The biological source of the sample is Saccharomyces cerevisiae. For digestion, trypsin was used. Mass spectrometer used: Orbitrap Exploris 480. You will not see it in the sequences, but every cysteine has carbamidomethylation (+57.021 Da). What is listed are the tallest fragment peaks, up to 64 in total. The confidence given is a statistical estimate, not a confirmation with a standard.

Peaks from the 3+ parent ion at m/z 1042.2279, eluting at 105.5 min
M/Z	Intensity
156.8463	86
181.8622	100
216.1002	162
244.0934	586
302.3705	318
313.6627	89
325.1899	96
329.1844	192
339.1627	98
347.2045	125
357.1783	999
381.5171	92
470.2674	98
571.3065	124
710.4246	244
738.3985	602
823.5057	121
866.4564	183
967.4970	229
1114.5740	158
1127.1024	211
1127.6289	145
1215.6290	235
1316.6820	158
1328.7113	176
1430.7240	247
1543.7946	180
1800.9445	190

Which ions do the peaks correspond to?
216.1002 a2, 244.0934 b2, 325.1899 internal PGVA, 329.1844 a3, 339.1627 b3-H2O, 347.2045 y3, 357.1783 b3, 470.2674 b4, 571.3065 b5, 738.3985 y6, 866.4564 y7, 967.4970 y8, 1114.5740 y9, 1127.1024 y21^2, 1215.6290 y10, 1316.6820 y11, 1430.7240 y12, 1543.7946 y13, 1800.9445 y16

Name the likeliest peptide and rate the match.
NELITSLTPGVAKSAVLNTTFTQPFFTAR
Confidence: 99%